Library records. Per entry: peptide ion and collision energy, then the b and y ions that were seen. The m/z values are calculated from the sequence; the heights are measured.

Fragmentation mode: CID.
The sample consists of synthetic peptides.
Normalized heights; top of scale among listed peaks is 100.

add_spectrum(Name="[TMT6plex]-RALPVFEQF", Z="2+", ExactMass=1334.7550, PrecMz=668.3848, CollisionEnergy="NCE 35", ms2=[(294.145, 2, "y2"), (334.226, 1, "b4^2+"), (386.271, 2, "b1"), (423.187, 1, "y3"), (457.308, 11, "b2"), (521.816, 35, "b7^2+"), (570.256, 17, "y4"), (585.845, 100, "b8^2+"), (766.377, 21, "y6"), (879.461, 2, "y7"), (913.582, 14, "b6"), (1042.625, 22, "b7"), (1170.683, 3, "b8")])

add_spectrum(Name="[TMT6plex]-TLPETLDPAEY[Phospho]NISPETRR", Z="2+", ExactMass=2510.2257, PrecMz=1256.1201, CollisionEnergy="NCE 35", ms2=[(444.302, 7, "b2"), (658.363, 3, "y5"), (670.397, 4, "b4"), (708.319, 1, "y11^2+"), (745.395, 1, "y6"), (771.445, 2, "b5"), (884.529, 4, "b6"), (972.522, 1, "y8"), (985.946, 2, "y16^2+"), (999.556, 100, "b7"), (1034.473, 3, "y17^2+"), (1091.014, 2, "y18^2+"), (1167.646, 3, "b9"), (1169.064, 3, "b18^2+"), (1215.552, 7, "y9"), (1296.688, 3, "b10"), (1415.631, 24, "y11"), (1512.684, 59, "y12"), (1627.711, 1, "y13"), (1841.843, 1, "y15"), (1970.885, 2, "y16")])

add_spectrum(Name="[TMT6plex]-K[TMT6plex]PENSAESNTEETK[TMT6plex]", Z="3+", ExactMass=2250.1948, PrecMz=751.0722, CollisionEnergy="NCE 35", ms2=[(294.218, 4, "b1^2+"), (303.687, 4, "y3^2+"), (376.276, 29, "y1"), (407.265, 8, "b3^2+"), (464.287, 12, "b4^2+"), (477.323, 33, "y2"), (507.803, 21, "b5^2+"), (543.321, 33, "b6^2+"), (583.791, 4, "y8^2+"), (587.428, 38, "b1"), (606.366, 33, "y3"), (607.843, 46, "b7^2+"), (619.309, 4, "y9^2+"), (651.359, 33, "b8^2+"), (662.825, 8, "y10^2+"), (684.481, 17, "b2"), (708.380, 54, "b9^2+"), (719.847, 100, "y11^2+"), (735.409, 79, "y4"), (758.904, 4, "b10^2+"), (784.368, 4, "y12^2+"), (823.425, 33, "b11^2+"), (832.894, 17, "y13^2+"), (836.456, 17, "y5"), (887.947, 25, "b12^2+"), (927.566, 4, "b4"), (950.499, 25, "y6"), (1037.531, 25, "y7"), (1085.635, 12, "b6"), (1166.574, 8, "y8"), (1214.678, 12, "b7"), (1438.686, 4, "y11"), (1664.781, 8, "y13")])

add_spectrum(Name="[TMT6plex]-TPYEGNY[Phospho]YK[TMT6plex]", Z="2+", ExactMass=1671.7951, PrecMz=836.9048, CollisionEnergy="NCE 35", ms2=[(331.218, 63, "b1"), (376.276, 19, "y1"), (428.271, 1, "b2"), (539.339, 19, "y2"), (591.334, 22, "b3"), (671.800, 25, "y8^2+"), (720.377, 64, "b4"), (777.398, 7, "b5"), (782.369, 8, "y3"), (891.441, 5, "b6"), (896.412, 8, "y4"), (953.433, 96, "y5"), (1082.476, 5, "y6"), (1134.471, 4, "b7"), (1245.539, 20, "y7"), (1297.534, 9, "b8"), (1342.592, 100, "y8")])

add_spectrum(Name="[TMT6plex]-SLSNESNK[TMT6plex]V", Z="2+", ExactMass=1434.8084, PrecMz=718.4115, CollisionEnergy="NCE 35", ms2=[(317.202, 20, "b1"), (403.234, 1, "y5^2+"), (430.286, 16, "b2"), (475.344, 12, "y2"), (517.318, 13, "b3"), (560.314, 2, "y8^2+"), (589.387, 9, "y3"), (631.361, 16, "b4"), (659.872, 100, "b8^2+"), (676.419, 46, "y4"), (760.404, 36, "b5"), (805.462, 12, "y5"), (847.436, 8, "b6"), (919.505, 20, "y6"), (961.479, 12, "b7"), (1006.537, 37, "y7"), (1119.621, 21, "y8")])

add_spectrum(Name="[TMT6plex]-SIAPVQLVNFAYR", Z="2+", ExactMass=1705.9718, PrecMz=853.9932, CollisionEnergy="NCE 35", ms2=[(317.202, 20, "b1"), (409.219, 2, "y3"), (430.286, 30, "b2"), (501.323, 44, "b3"), (556.288, 4, "y4"), (598.376, 3, "b4"), (603.835, 1, "y10^2+"), (639.354, 2, "y11^2+"), (670.331, 9, "y5"), (697.445, 10, "b5"), (769.399, 9, "y6"), (825.503, 36, "b6"), (882.483, 9, "y7"), (938.587, 11, "b7"), (1010.542, 13, "y8"), (1037.656, 11, "b8"), (1109.610, 4, "y9"), (1151.699, 5, "b9"), (1206.663, 100, "y10"), (1277.700, 45, "y11"), (1298.767, 4, "b10"), (1369.804, 4, "b11"), (1390.784, 14, "y12"), (1532.867, 5, "b12")])

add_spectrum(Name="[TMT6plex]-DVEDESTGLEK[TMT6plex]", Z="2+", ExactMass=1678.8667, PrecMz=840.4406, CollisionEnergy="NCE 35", ms2=[(345.197, 22, "b1"), (376.276, 23, "y1"), (444.266, 13, "b2"), (505.318, 15, "y2"), (573.308, 22, "b3"), (618.402, 6, "y3"), (675.424, 21, "y4"), (688.335, 100, "b4"), (776.472, 15, "y5"), (817.378, 31, "b5"), (863.504, 31, "y6"), (904.410, 10, "b6"), (992.546, 72, "y7"), (1005.457, 8, "b7"), (1062.479, 9, "b8"), (1107.573, 22, "y8"), (1175.563, 14, "b9"), (1236.616, 17, "y9"), (1304.605, 20, "b10"), (1335.684, 16, "y10")])

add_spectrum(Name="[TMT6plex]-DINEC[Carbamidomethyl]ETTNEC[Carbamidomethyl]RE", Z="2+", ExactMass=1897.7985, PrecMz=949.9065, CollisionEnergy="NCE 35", ms2=[(304.162, 2, "y2"), (345.197, 69, "b1"), (458.281, 31, "b2"), (464.192, 62, "y3"), (572.324, 48, "b3"), (593.235, 10, "y4"), (701.367, 79, "b4"), (707.278, 19, "y5"), (808.325, 27, "y6"), (861.397, 40, "b5"), (876.380, 100, "b12^2+"), (909.373, 87, "y7"), (990.440, 85, "b6"), (1038.416, 25, "y8"), (1091.488, 37, "b7"), (1192.535, 21, "b8"), (1198.446, 83, "y9"), (1306.578, 29, "b9"), (1327.489, 27, "y10"), (1435.621, 67, "b10"), (1441.532, 54, "y11"), (1554.616, 62, "y12"), (1595.651, 8, "b11")])

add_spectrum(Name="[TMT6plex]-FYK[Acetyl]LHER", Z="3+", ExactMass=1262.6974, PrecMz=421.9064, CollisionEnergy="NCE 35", ms2=[(175.119, 19, "y1"), (221.114, 37, "y3^2+"), (277.656, 9, "y4^2+"), (304.162, 35, "y2"), (355.707, 23, "b3^2+"), (362.709, 13, "y5^2+"), (377.239, 9, "b1"), (441.220, 100, "y3"), (444.240, 6, "y6^2+"), (480.779, 22, "b5^2+"), (540.302, 14, "b2"), (545.300, 20, "b6^2+"), (554.305, 81, "y4"), (710.407, 33, "b3"), (724.410, 4, "y5"), (823.492, 14, "b4"), (887.473, 1, "y6")])

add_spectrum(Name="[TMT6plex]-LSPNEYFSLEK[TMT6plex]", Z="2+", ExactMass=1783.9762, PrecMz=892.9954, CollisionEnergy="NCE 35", ms2=[(343.254, 28, "b1"), (376.276, 31, "y1"), (430.286, 42, "b2"), (505.318, 21, "y2"), (618.402, 16, "y3"), (641.382, 8, "b4"), (678.356, 2, "y9^2+"), (705.434, 38, "y4"), (721.872, 2, "y10^2+"), (770.425, 41, "b5"), (852.503, 42, "y5"), (933.488, 23, "b6"), (1015.566, 44, "y6"), (1080.556, 26, "b7"), (1144.609, 12, "y7"), (1167.588, 12, "b8"), (1258.652, 8, "y8"), (1280.672, 11, "b9"), (1355.704, 100, "y9"), (1409.715, 37, "b10"), (1442.736, 69, "y10")])

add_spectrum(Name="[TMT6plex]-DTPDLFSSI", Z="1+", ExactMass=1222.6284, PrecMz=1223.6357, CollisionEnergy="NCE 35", ms2=[(345.197, 3, "b1"), (446.245, 15, "b2"), (658.325, 100, "b4"), (771.409, 44, "b5"), (778.398, 8, "y7"), (879.446, 8, "y8"), (918.477, 64, "b6"), (1005.509, 30, "b7"), (1092.541, 27, "b8")])